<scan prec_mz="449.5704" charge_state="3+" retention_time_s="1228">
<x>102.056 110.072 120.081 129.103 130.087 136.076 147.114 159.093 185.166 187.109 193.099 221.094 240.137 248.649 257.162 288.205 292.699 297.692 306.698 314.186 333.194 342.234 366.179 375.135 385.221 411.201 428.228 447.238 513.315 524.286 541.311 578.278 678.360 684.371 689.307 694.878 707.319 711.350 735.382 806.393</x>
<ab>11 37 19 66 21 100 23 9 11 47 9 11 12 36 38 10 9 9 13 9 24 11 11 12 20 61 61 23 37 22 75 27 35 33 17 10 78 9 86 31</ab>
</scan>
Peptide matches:
  KGQNIVEMNWK | high
Modifications: none
Monoisotopic mass: 1345.6813 Da
Precursor mass error: +6.0 ppm
Bonds covered: 8 of 10
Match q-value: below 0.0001
Organism: Acididesulfobacillus acetoxydans
Order taken from the database: K1-Q3
Fragment ions:
y5: 707.319
b5: 541.311
y1-H2O: 129.103
b4-NH3: 411.201
b4: 428.228
a5: 513.315
y6: 806.393
y4: 578.278
y2: 333.194
y1: 147.114
y3: 447.238
b5-NH3: 524.286
y1-NH3: 130.087
b7 2+: 385.221
y5-H2O: 689.307
internal-EMN: 375.135
immonium E: 102.056
immonium W: 159.093
b3: 314.186

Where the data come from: Sample source (organism): Acididesulfobacillus acetoxydans. Recorded for this sample: strain: DSM 29876; material: cells; medium: anoxic basal medium with glycerol and yeast extract; time: mid-exponential phase; treatment: nitrate as electron acceptor (20 mM nitrate). The protease here was trypsin. Instrument and fragmentation method: Orbitrap Exploris 480, HCD.